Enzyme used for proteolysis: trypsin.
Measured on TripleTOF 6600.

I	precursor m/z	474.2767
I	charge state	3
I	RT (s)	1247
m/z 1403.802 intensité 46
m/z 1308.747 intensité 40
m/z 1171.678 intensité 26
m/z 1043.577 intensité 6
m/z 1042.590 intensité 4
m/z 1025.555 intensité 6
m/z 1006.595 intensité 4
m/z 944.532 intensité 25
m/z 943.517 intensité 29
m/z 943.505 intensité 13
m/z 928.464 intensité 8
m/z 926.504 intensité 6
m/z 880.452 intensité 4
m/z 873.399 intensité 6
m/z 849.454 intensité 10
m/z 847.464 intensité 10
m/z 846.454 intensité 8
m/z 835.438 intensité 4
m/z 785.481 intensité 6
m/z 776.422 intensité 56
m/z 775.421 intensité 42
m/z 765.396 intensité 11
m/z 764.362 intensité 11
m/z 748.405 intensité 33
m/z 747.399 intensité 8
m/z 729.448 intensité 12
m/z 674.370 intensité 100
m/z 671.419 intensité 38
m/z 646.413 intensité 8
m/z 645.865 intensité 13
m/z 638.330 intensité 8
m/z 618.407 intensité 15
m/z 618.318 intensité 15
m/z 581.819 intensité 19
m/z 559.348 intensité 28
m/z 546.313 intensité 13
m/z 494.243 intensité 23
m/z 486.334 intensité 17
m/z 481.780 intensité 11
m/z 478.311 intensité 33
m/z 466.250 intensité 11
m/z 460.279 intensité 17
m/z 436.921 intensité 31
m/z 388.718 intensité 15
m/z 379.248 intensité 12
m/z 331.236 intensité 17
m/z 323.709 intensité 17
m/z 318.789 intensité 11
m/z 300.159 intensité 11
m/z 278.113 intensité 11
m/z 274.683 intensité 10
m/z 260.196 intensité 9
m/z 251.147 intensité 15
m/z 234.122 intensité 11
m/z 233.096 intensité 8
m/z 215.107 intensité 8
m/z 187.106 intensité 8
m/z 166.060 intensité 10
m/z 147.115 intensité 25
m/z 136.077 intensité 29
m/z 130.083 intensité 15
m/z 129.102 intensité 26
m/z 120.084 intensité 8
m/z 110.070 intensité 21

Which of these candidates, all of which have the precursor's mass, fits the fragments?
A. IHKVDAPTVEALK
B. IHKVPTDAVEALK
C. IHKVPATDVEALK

The answer is C. Looking at matched b and y ions, we get 10 for A, 11 for B and 15 for C.

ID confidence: high
Explained peaks: 147.115 [y1], 260.196 [y2], 331.236 [y3], 460.279 [y4], 559.348 [y5], 674.370 [y6], 775.421 [y7], 846.454 [y8], 943.505 [y9], 1042.590 [y10], 251.147 [b2], 379.248 [b3], 478.311 [b4], 646.413 [b6], 323.709 [b6++], 129.102 [y1-H2O], 926.504 [y9-NH3], 1025.555 [y10-NH3], 645.865 [y12-NH3++], 729.448 [b7-H2O], 944.532 [b9-NH3], 300.159 [internal VEA], 110.070 [H immonium]